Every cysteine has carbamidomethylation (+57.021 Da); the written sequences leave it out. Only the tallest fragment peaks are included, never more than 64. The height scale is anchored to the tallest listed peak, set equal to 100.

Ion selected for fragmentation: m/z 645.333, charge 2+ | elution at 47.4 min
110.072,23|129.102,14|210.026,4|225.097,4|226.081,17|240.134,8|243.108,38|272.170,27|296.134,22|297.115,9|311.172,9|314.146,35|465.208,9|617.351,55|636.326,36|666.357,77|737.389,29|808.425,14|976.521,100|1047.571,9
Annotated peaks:
- 225.097: b2-H2O
- 226.081: b2-NH3
- 240.134: int(APA)
- 243.108: b2
- 272.170: y2
- 296.134: b3-H2O
- 297.115: b3-NH3
- 311.172: int(APAA)
- 314.146: b3
- 465.208: b5-NH3
- 636.326: precursor-H2O 2+
- 666.357: y6
- 737.389: y7
- 808.425: y8
- 976.521: y10
- 1047.571: y11
Call: QNAPAAAPPAEPR (secure, 99%)
Elemental formula: C55H88N18O18
Calculated monoisotopic mass: 1288.6524 Da
Share of listed intensity explained: 82%
Bond coverage: 6 of 12
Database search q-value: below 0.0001
Source protein: Alginate biosynthesis transcriptional regulatory protein AlgB (PP_4696, Q88DX2)
Organism: Pseudomonas putida
Precursor neutral mass: 1288.651 Da
Residues whose order the peaks leave open: Q1-N2, P4-A5, P8-E11, P12-R13

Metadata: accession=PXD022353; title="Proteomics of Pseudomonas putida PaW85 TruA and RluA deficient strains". The sample is from Pseudomonas putida KT2440. Conditions of this sample: strain: PaW85 (KT2440 isogenic); material: whole cells; genotype: wild type; medium: M9 glucose + casamino acids; time: mid-log phase. Proteolytic enzyme: trypsin. The mass spectrometer used for acquisition was LTQ Orbitrap XL.